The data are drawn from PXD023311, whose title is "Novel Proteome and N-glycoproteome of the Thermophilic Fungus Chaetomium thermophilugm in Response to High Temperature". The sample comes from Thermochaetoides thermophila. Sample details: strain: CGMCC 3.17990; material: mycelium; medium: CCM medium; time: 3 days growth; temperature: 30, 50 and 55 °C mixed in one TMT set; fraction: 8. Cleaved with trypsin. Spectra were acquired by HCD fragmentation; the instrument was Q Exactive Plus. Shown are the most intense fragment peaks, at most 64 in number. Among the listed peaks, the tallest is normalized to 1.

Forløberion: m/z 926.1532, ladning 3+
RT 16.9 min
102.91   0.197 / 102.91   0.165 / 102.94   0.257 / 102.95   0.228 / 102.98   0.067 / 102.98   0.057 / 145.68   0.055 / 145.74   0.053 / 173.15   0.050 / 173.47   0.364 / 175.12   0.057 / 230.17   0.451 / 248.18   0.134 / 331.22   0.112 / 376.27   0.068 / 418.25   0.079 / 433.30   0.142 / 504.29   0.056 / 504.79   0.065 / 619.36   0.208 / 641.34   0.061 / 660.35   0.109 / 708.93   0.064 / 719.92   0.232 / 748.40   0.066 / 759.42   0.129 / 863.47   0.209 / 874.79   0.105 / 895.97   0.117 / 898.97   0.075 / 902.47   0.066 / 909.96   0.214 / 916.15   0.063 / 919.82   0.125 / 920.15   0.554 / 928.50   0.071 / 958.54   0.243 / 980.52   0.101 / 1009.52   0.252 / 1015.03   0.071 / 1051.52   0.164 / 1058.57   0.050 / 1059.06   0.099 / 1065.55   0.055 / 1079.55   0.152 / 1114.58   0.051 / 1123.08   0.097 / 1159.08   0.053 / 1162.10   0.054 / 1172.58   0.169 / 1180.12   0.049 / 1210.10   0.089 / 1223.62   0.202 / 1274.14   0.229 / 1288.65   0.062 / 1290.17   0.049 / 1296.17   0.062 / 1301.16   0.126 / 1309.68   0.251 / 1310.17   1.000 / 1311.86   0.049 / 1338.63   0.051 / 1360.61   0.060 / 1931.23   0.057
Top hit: (tmt)-TSNQVYESAETK(tmt)PLEGEGK(tmt) with a sodium ion in place of a proton (+21.982 Da); the site is not settled (probable, 90%)
Observed mass: 2775.438 Da
Annotated peaks:
230.17	whole tag
331.22	b1
376.27	y1
418.25	b2
433.30	y2
504.29	a3
619.36	y4
660.35	b4
708.93	y9²⁺
748.40	y5
759.42	b5
863.47	y12²⁺
909.96	b12²⁺
920.15	p-H2O³⁺
958.54	y7
1009.52	y14²⁺
1015.03	b14²⁺
1051.52	b7
1059.06	y15²⁺
1079.55	b15²⁺
1114.58	y16-NH3²⁺
1123.08	y16²⁺
1172.58	b17²⁺
1223.62	y18²⁺
1360.61	b10